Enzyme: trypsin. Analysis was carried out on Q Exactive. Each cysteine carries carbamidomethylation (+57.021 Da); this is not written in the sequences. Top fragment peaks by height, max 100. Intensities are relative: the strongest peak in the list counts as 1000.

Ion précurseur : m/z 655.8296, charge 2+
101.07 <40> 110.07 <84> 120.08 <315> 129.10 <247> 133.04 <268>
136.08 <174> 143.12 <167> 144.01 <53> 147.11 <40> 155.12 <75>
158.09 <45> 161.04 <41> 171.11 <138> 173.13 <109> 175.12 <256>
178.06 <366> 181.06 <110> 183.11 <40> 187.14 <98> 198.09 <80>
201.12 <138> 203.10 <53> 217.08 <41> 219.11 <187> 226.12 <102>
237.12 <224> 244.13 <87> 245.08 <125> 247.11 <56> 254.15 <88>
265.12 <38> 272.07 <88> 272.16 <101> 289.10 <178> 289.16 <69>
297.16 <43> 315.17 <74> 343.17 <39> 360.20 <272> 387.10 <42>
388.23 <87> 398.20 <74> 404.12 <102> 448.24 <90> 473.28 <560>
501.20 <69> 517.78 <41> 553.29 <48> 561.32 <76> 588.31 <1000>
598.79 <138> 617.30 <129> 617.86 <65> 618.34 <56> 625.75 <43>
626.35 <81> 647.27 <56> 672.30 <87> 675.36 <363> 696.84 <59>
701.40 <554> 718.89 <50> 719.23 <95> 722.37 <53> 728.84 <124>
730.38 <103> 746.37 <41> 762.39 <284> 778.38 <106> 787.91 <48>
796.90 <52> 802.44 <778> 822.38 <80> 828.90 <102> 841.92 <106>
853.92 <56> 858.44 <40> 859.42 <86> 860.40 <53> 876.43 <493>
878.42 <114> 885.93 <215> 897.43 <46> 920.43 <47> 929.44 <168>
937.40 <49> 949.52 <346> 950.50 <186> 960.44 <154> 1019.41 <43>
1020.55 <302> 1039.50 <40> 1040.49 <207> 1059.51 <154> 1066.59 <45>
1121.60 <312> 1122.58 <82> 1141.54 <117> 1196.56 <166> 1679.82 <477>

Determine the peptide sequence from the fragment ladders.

With m/z 655.8296 and charge 2+, the precursor has a neutral mass of 1309.645 Da.

The y ions, taken from the C-terminus, build up from water plus a proton (19.018):
y1 175.12: +156.10 = R
y3 448.24: +273.12 = perhaps C(+57.02) + L/I, or S + W (order unknown)
y4 561.32: +113.08 = L/I
y5 618.34: +57.02 = G
y6 675.36: +57.02 = G
y7 762.39: +87.03 = S
y8 876.43: +114.04 = N
y9 1039.50: +163.07 = Y
MH+ - last y ion: 271.15 = a gap, left open

Stepping through the b ions from the N-terminus, beginning from a proton (1.007):
b2 171.11: +170.10 = perhaps A + V, or G + L/I (order unknown)
b3 272.16: +101.05 = T

From these steps alone: [gap 170.10]TYNSGGL[gap 273.12]R. Mass does not tell L from I, so L stands for either.

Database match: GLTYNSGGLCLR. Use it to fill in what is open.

The gap of 170.10 is GL, calculated 170.106.
The gap of 273.12 is C[+57.0215]L, calculated 273.115.
Total: 1309.645 Da calculated, 1309.645 Da from the precursor.

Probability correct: 0.99
Assignments: 133.04 -> C(cam) immonium, 136.08 -> Y immonium, 143.12 -> a2, 158.09 -> y1-NH3, 171.11 -> b2, 175.12 -> y1, 254.15 -> b3-H2O, 272.16 -> b3, 448.24 -> y3, 561.32 -> y4, 618.34 -> y5, 675.36 -> y6, 762.39 -> y7, 876.43 -> y8, 1039.50 -> y9